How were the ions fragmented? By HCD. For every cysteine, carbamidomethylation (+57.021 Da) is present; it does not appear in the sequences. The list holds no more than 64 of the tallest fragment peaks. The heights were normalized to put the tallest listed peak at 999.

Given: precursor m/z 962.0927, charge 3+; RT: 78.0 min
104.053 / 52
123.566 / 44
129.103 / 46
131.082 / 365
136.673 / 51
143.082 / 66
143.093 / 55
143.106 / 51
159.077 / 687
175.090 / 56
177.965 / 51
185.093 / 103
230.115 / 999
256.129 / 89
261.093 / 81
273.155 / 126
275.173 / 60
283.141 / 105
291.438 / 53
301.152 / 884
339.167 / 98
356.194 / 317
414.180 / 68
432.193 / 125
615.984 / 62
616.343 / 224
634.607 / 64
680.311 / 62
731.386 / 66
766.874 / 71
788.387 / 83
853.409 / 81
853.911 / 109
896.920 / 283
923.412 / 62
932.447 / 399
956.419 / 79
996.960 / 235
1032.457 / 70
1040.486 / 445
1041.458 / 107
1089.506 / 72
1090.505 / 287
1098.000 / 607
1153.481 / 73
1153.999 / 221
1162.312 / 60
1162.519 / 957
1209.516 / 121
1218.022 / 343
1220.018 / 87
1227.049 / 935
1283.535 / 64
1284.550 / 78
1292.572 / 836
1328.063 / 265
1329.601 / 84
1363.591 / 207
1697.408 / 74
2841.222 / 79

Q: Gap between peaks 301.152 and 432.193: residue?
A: A residue mass of 131.040, that of methionine (M), matches the observed gap of 131.041.

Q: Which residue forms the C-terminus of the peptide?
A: K = lysine.

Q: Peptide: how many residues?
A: 28 residues long.

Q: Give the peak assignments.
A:
230.12	b3
1162.52	y22++
1227.05	y23++
301.15	b4
1292.57	y24++
159.08	b2
1098.00	y21++
1040.49	y20++
932.45	y18++
131.08	a2
1218.02	y23-H2O++
356.19	int NLQ
1090.51	y10
896.92	y17++
1328.06	y25++
996.96	y19++
616.34	y5
1154.00	y22-NH3++
1363.59	y26++
273.16	a4
432.19	b5
853.91	y16++ isotope
283.14	b4-H2O
788.39	y7
261.09	int ME
853.41	y16++
956.42	precursor-NH3+++
414.18	b5-H2O
143.08	int AA
275.17	y2
104.05	imm. M
129.10	y1-H2O

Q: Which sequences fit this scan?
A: SAAAMEEDSEASSSRIGDSSQGDNNLQK
Confidence: 0.99
Next best: nothing close

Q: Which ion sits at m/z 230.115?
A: m/z 230.115 is identified as b3, representing the first 3 residues (SAA), charge 1+.

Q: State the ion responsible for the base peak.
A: For m/z 230.115, the assignment is b3: the first 3 residues (SAA), charge 1+.